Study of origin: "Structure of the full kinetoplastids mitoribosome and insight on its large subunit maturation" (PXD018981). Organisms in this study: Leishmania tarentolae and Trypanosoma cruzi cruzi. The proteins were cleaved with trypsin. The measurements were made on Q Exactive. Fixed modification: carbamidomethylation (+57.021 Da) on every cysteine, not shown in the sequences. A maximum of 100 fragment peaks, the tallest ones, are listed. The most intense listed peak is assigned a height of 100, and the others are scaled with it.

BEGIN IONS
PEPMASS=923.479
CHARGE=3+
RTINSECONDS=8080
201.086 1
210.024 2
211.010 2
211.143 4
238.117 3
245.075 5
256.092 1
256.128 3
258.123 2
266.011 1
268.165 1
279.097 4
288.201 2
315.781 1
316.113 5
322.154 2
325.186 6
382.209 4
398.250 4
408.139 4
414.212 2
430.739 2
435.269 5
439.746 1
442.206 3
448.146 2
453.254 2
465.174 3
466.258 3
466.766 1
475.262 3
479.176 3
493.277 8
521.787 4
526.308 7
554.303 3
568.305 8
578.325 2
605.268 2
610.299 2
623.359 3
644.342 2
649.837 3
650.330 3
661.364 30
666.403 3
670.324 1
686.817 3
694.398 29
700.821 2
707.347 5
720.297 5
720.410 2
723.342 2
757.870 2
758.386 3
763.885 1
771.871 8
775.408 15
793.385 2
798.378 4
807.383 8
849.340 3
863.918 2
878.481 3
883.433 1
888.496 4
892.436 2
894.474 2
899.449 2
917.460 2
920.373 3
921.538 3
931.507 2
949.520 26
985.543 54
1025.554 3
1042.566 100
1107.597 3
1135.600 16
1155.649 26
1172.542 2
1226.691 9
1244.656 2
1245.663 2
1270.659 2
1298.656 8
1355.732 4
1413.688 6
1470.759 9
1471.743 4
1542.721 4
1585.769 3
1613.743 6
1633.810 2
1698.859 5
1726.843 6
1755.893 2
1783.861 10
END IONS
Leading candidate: AAVRQPAPSAWYDEALGPLNPEFLR [0.85] or something unlisted [0.15]
PTMs: none
Elemental formula: C127H190N34O36
Observed mass: 2767.415 Da
Labelled peaks: int(EA) 201.086; int(PL) 211.143; int(APS-18) 238.117; int(DE) 245.075; int(APS) 256.128; int(AW) 258.123; int(LGP) 268.165; int(YD) 279.097; y(2) 288.201; int(DEA) 316.113; int(PLN) 325.186; int(GPLN) 382.209; b(4) 398.250; int(YDE) 408.139; b(9)-18(2+) 430.739; y(3) 435.269; b(9)(2+) 439.746; int(PSAW) 442.206; int(RQPA) 453.254; int(WYD) 465.174; b(10)-18(2+) 466.258; b(10)(2+) 475.262; int(YDEA) 479.176; y(8)(2+) 493.277; y(9)(2+) 521.787; b(5) 526.308; b(11)(2+) 568.305; y(10)(2+) 578.325; int(PSAWY) 605.268; int(PAPSAW) 610.299; b(6) 623.359; y(5)-17 644.342; b(12)(2+) 649.837; y(5) 661.364; a(7) 666.403; b(7) 694.398; b(13)(2+) 707.347; int(PSAWYD) 720.297; y(6)-17 758.386; b(14)(2+) 771.871; y(6) 775.408; b(15)-18(2+) 798.378; b(15)(2+) 807.383; b(16)(2+) 863.918; b(9) 878.481; b(17)-18(2+) 883.433; y(7) 888.496; b(17)(2+) 892.436; precursor-18(3+) 917.460; b(10)-18 931.507; b(10) 949.520; y(8) 985.543; y(9)-17 1025.554; y(9) 1042.566; a(11) 1107.597; b(11) 1135.600; y(10) 1155.649; y(11) 1226.691; a(12) 1270.659; b(12) 1298.656; y(12) 1355.732; b(13) 1413.688; y(13) 1470.759; b(14) 1542.721; a(15) 1585.769; b(15) 1613.743; y(14) 1633.810; a(16) 1698.859; b(16) 1726.843; b(17) 1783.861